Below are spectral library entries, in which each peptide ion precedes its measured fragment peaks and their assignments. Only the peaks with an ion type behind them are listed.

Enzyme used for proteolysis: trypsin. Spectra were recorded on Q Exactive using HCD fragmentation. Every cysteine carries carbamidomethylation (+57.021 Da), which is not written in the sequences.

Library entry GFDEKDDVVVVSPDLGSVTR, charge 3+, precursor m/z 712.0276
	(120.081,48) [imm(F)]
	(175.119,35) [y1]
	(177.102,16) [a2]
	(259.142,10) [y2-NH3]
	(300.119,13) [internal SPD]
	(422.730,25) [y8++]
	(462.266,11) [y4]
	(519.287,42) [y5]
	(577.264,13) [b5]
	(632.374,92) [y6]
	(747.403,33) [y7]
	(807.316,16) [b7]
	(844.454,100) [y8]
	(888.365,10) [b8-H2O]
	(906.386,61) [b8]
	(931.483,76) [y9]
	(977.457,10) [a9]
	(1005.453,74) [b9]
	(1030.558,52) [y10]
	(1104.514,36) [b10]
	(1129.632,14) [y11]
Confidence in the match: firm

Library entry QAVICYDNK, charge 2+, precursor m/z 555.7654
	(129.103,33) [y1-H2O]
	(130.086,11) [y1-NH3]
	(136.076,24) [imm(Y)]
	(147.113,17) [y1]
	(172.107,5) [a2]
	(182.093,14) [b2-H2O]
	(185.165,13) [internal VI-CO]
	(200.103,5) [b2]
	(213.160,20) [internal VI]
	(244.130,100) [y2-NH3]
	(261.156,18) [y2]
	(274.124,5) [internal IC]
	(281.161,10) [b3-H2O]
	(299.173,8) [b3]
	(376.184,5) [y3]
	(394.245,3) [b4-H2O]
	(439.130,7) [internal CYD]
	(539.246,7) [y4]
	(682.246,4) [y5-NH3]
	(699.274,12) [y5]
	(812.369,10) [y6]
	(832.364,4) [b7-H2O]
	(911.419,5) [y7]
Confidence in the match: firm

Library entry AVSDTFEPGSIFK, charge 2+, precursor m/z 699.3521
	(120.081,53) [imm(F)]
	(129.102,32) [y1-H2O]
	(130.086,9) [y1-NH3]
	(143.118,98) [a2]
	(147.112,16) [y1]
	(171.113,44) [b2]
	(242.114,8) [internal PGS]
	(286.103,10) [internal SDT-H2O]
	(294.181,15) [y2]
	(304.114,14) [internal SDT]
	(355.197,12) [internal PGSI]
	(648.373,100) [y6]
	(759.405,8) [y7-H2O]
	(777.414,11) [y7]
	(924.475,17) [y8]
	(1008.503,10) [y9-NH3]
	(1025.522,10) [y9]
	(1227.591,27) [y11]
Confidence in the match: firm